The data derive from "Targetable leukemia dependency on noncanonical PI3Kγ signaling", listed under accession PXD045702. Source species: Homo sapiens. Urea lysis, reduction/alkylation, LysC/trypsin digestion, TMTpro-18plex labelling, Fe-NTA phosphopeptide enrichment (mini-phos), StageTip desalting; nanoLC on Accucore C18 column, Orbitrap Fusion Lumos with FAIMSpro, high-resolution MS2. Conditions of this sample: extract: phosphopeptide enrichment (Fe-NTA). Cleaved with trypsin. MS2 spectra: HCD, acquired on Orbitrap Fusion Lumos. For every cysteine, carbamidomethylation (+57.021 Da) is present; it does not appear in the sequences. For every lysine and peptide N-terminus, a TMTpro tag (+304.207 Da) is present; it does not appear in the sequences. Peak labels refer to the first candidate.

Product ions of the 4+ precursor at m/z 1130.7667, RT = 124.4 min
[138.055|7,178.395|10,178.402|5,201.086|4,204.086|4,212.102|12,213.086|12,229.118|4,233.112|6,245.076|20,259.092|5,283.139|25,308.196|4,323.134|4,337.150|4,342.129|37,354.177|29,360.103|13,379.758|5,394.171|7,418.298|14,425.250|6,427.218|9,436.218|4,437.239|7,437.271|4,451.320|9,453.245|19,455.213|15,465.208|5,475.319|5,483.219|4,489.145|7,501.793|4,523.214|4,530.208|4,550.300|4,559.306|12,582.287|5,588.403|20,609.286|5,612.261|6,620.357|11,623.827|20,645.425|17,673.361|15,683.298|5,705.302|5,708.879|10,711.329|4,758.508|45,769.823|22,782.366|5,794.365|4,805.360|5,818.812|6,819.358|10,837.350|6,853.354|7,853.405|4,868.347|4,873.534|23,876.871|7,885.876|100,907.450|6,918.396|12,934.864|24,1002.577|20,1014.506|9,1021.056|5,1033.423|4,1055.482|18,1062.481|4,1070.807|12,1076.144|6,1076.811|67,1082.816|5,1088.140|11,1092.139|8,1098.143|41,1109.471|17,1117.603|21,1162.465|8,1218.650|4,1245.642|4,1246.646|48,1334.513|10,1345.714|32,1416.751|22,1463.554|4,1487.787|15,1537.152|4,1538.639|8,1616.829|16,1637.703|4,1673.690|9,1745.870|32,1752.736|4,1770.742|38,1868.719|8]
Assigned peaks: 233.112 y2 +VD, 1868.719 y16, 934.864 y16^2, 1637.703 y30^2, 418.298 b1 +L, 475.319 b2 +G, 588.403 b3 +L, 645.425 b4 +G, 758.508 b5 +I, 873.534 b6 +D, 1002.577 b7 +E, 1117.603 b8 +D, 1246.646 b9 +E, 1345.714 b10 +V, 1416.751 b11 +A, 1487.787 b12 +A, 1616.829 b13 +E, 1745.870 b14 +E, 918.396 y8-H3PO4, 1033.423 y9-H3PO4, 1162.465 y10-H3PO4, 1334.513 y12-H3PO4, 1463.554 y13-H3PO4, 1673.690 y15-H3PO4, 837.350 y15-H3PO4^2, 1770.742 y16-H3PO4, 885.876 y16-H3PO4^2, 1218.650 a9, 201.086 AE internal, 212.102 PN internal, 213.086 PD internal, 229.118 ID internal, 245.076 DE internal, 259.092 EE internal, 283.139 PNA internal, 308.196 IPP internal, 342.129 PDE internal, 354.177 PNAA internal, 360.103 DED internal, 437.239 EIPP internal, 453.245 PNAAV internal, 455.213 PDEI internal, 489.145 DEDE internal, 550.300 PNAAVP internal, 609.286 PPLEGD internal
Top hit: LGLGIDEDEVAAEEPNAAVPDEIPPLEGDEDAS[Phospho]RMEEVD [99%]
PTMs: phosphorylation on S33
Molecular formula: C181[13C]7H297N44[15N]2O78PS
Monoisotopic mass: 4519.0322 Da
Share of listed intensity explained: 62%
Cleavages seen: 16 of 38
From protein: Heat shock protein HSP 90-beta (HSP90AB1, P08238)
Residues: 686-724
Protein's organism: Homo sapiens
Order not shown by the fragments: P15-I23, P24-E37, V38-D39